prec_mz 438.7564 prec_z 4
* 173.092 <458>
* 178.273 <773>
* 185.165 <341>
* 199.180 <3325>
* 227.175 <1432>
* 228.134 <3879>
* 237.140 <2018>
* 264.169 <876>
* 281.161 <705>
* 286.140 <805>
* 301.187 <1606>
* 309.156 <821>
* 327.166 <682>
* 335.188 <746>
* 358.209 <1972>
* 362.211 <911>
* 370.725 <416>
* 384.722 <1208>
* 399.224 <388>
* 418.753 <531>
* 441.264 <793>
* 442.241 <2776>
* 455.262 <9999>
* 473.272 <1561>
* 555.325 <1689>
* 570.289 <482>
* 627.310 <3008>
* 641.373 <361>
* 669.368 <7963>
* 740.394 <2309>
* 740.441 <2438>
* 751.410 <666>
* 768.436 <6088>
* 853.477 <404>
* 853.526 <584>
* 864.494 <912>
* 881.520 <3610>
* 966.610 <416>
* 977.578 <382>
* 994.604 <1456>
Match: LRGDINVLLLGDPGTAK
Match probability: 0.45
Lower-ranked matches: IRGDINVLLLGDPGTAK (0.45)
I/L variants: identical fragment masses.
Neutral mass: 1750.996 Da
Peak assignments (best match):
- int(TA), 173.092
- int(LL-CO), 199.180
- int(LL), 227.175
- y5-H2O^2, 228.134
- y5^2, 237.140
- y6-NH3^2, 286.140
- y3-H2O, 301.187
- int(PGTA), 327.166
- b6^2, 335.188
- y4-H2O, 358.209
- b7^2, 384.722
- int(LLGD), 399.224
- b8^2, 441.264
- b4, 442.241
- y5-H2O, 455.262
- y5, 473.272
- b5, 555.325
- y6-H2O, 570.289
- y7-H2O, 627.310
- a6, 641.373
- b6, 669.368
- y8-H2O, 740.394
- a7, 740.441
- b7-NH3, 751.410
- b7, 768.436
- y9-H2O, 853.477
- a8, 853.526
- b8-NH3, 864.494
- b8, 881.520
- a9, 966.610
- b9-NH3, 977.578
- b9, 994.604

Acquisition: Sample source (organism): Saccharomyces cerevisiae. Recorded for this sample: run type: fraction series; material: purified MCM2-7 double hexamer-Sld3/Sld7 protein complex; treatment: BS3 crosslinking; dose: 5 mM BS3; extract: tryptic peptides, size exclusion enriched crosslinked peptides; fraction: SEC fraction 9. For digestion, trypsin was used. Recorded on Orbitrap Fusion Lumos.